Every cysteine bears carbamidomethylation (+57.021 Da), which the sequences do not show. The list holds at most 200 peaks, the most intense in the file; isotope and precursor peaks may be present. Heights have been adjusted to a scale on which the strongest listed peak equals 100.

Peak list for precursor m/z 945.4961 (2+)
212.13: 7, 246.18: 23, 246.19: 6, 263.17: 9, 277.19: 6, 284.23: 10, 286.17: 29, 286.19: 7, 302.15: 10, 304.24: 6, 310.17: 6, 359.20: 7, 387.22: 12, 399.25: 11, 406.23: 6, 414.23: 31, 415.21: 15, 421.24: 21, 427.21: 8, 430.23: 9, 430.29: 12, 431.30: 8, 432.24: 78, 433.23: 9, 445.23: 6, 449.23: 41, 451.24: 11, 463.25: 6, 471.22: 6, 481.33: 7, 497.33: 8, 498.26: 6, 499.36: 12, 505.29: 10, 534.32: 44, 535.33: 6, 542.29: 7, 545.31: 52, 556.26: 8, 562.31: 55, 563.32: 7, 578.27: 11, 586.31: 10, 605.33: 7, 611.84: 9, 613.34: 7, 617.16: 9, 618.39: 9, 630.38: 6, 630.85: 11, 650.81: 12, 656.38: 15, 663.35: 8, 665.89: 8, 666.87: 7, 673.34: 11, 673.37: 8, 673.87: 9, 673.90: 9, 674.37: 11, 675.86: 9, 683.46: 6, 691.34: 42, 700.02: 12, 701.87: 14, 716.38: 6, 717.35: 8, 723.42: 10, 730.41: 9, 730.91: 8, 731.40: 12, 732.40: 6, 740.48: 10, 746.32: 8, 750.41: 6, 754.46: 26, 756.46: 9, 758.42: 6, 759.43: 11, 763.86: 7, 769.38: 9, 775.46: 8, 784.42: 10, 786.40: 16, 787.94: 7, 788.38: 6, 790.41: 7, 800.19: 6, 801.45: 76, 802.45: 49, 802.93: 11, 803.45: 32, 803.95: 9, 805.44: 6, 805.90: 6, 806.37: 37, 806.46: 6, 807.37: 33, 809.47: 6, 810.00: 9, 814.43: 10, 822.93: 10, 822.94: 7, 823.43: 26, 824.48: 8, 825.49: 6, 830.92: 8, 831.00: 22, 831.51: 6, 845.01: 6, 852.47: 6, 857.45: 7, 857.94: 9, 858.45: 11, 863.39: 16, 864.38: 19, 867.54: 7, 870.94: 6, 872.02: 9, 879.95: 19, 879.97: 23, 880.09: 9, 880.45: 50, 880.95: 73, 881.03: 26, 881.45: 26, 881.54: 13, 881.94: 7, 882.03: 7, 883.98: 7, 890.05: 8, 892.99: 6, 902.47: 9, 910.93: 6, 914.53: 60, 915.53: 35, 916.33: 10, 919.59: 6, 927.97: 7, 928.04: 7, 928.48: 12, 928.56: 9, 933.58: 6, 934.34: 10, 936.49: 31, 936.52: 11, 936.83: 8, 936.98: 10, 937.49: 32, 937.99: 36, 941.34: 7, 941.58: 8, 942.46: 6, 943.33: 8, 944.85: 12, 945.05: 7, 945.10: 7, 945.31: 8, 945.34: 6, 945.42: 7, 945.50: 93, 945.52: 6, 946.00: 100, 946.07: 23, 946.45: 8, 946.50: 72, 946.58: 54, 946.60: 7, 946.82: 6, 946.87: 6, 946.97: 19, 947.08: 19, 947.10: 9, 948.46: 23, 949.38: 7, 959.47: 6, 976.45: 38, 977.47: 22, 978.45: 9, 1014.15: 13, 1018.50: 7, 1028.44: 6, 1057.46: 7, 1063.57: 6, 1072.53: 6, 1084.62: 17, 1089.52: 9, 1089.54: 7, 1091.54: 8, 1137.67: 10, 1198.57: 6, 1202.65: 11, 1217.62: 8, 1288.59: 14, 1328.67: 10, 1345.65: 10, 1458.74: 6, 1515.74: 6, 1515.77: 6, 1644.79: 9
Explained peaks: 432.24: y4 | 801.45: y7 | 914.53: y8 | 562.31: b5 | 545.31: y5 | 802.45: y7 iso1 | 534.32: a5 | 691.34: b6 | 449.23: b4 | 976.45: b9 | 806.37: b7 | 915.53: y8 iso1 | 414.23: y4-H2O | 936.49: p-H2O 2+ | 286.17: b3 | 246.18: y2 | 977.47: b9 iso1 | 421.24: a4 | 1084.62: y10 | 863.39: b8 | 673.34: y6 or b6-H2O | 1328.67: y12 or b12-NH3 | 1345.65: b12 | 784.42: y7-NH3 | 1644.79: b15 | 1089.52: b10 | 433.23: y4 iso1 | 663.35: a6 | 1217.62: b11 | 563.32: b5 iso1 | 1515.74: b14 | 1072.53: b10-NH3 | 758.42: b14 2+ | 788.38: b7-H2O | 852.47: y15 2+ | 1458.74: b13
Suggested sequence: ADVYLEDGLIKQIGENL (prob. 99%)
Modified residues: none
Calculated monoisotopic mass: 1888.9782 Da
Error: -0.3 ppm
Intensity explained: 31%
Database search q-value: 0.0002
Organism: Homo sapiens
Precursor neutral mass: 1888.978 Da
Residues the ladder does not order: A1-D2, N16-L17

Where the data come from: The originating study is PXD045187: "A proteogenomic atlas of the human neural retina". The analysed material came from Homo sapiens. Sample conditions: material: neural retina; clinical group: healthy (no visual impairment). Protein cleavage by chymotrypsin. Acquisition was done on timsTOF Pro 2. Fragment tolerance: 0.5 m/z.